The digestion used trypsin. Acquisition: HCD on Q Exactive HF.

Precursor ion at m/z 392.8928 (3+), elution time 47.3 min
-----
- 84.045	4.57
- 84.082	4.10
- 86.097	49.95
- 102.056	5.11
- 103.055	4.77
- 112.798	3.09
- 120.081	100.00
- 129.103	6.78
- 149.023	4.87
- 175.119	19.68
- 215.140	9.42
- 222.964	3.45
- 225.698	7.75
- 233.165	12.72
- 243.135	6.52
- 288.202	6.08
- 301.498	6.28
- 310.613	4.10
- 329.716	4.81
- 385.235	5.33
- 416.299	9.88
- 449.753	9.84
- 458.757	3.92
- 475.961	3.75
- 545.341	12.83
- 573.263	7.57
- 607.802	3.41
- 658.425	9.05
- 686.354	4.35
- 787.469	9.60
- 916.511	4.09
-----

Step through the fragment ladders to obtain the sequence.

Neutral mass 1175.657 Da (precursor m/z 392.8928, 3+).

Start at 19.018 (water plus a proton) and follow the y series from the C-terminus:
y1 175.119: +156.101 = R
y2 288.202: +113.083 = L/I
y3 416.299: +128.097 = K
y4 545.341: +129.042 = E
y5 658.425: +113.084 = L/I
y6 787.469: +129.044 = E
y7 916.511: +129.042 = E
Mass difference, last y ion to MH+: 260.15 = a gap that fits F + L/I (order open)

Together the steps give {260.15}EELEKLR, with each open stretch written as its mass. L = Leu or Ile.

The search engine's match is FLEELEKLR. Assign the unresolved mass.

260.15 Da is FL, whose residues add up to 260.152.
The whole peptide comes to 1175.655 Da, against 1175.657 measured.

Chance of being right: 99%
Fragment ions: 84.045 -> imm(E-H2O), 84.082 -> imm(K-NH3), 86.097 -> imm(L/I), 102.056 -> imm(E), 120.081 -> imm(F), 175.119 -> y1+, 215.140 -> internal LE-CO, 233.165 -> a2+, 243.135 -> internal LE, 288.202 -> y2+, 329.716 -> y5++, 385.235 -> y6-H2O++, 416.299 -> y3+, 449.753 -> y7-H2O++, 458.757 -> y7++, 545.341 -> y4+, 658.425 -> y5+, 787.469 -> y6+, 916.511 -> y7+